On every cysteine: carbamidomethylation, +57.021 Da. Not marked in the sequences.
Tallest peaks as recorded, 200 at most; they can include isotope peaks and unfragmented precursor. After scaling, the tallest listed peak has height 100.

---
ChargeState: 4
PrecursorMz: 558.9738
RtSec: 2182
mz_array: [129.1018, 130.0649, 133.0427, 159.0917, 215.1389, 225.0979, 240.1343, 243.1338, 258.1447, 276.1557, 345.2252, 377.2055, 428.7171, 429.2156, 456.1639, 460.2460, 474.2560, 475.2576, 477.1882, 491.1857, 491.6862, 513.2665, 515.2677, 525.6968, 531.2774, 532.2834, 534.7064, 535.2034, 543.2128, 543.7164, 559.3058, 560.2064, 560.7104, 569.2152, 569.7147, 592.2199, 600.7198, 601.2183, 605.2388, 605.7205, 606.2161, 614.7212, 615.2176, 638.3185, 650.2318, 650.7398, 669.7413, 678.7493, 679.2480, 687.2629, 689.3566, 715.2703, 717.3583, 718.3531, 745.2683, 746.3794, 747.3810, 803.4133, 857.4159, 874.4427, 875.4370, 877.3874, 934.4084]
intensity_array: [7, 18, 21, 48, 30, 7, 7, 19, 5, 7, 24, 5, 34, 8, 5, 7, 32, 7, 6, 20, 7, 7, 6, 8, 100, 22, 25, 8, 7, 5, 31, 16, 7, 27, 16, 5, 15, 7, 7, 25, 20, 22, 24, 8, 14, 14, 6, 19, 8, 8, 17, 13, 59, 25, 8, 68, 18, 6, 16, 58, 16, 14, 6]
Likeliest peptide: HSCAVCHESCAGCWGPTEK (prob. 99%)
Elemental formula: C89H133N29O31S4 | Share of listed intensity explained: 49% | From protein: Extracellular matrix organizing protein FRAS1 (FRAS1, Q86XX4) | Position in protein: 508-526 | Species: Homo sapiens
Fragment annotation:
276.16: y2 +EK
377.21: y3 +T
474.26: y4 +P
531.28: y5 +G
717.36: y6 +W
877.39: y7 +C
934.41: y8 +G
225.10: b2 +HS
456.16: b4 +CA
715.27: b6 +VC
491.19: b8++ +HE
534.71: b9++ +S
614.72: b10++ +C
650.23: b11++ +A
678.75: b12++ +G
129.10: y1-H2O
258.14: y2-H2O
513.27: y5-H2O
525.70: b9-H2O++
605.72: b10-H2O++
669.74: b12-H2O++
133.04: immonium C(cam)
159.09: immonium W
475.26: y4 13C
491.69: b8++ 13C
532.28: y5 13C
535.20: b9++ 13C
615.22: b10++ 13C
679.25: b12++ 13C

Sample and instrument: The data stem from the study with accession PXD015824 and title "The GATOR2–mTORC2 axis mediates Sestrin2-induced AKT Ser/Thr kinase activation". The sample was sourced from Homo sapiens. Sample conditions: strain: HepG2; material: cell lysate; extract: anti-Flag pull-down; time: 24 h after adenovirus. Digestion of the proteins employed trypsin. Data were collected with HCD fragmentation on Orbitrap Fusion.